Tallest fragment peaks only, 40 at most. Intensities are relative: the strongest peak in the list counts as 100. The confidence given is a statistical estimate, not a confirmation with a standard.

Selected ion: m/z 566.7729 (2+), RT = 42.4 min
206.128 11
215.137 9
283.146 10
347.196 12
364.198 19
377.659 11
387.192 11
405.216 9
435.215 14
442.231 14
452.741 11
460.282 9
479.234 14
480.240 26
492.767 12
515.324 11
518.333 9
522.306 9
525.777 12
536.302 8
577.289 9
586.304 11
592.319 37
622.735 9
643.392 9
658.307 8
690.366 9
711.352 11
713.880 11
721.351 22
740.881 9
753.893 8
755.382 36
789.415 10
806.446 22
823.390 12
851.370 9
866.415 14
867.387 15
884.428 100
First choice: LNHNLYEVM
ID confidence: good
Alternatives: none close
Elemental formula: C50H77N13O15S
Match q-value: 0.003
Organism: Homo sapiens
Measured neutral mass: 1131.531 Da
Peptide ends: one end was not made by the enzyme
Annotation: b4 (479.234), b5 (592.319), b6 (755.382), b7-18 (866.415), b7-17 (867.387), b7 (884.428)

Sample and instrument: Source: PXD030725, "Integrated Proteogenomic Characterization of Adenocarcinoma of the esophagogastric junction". The sample was taken from Homo sapiens. Recorded for this sample: material: esophagogastric junction tissue. Proteolysis: trypsin. Which instrument? autoflex.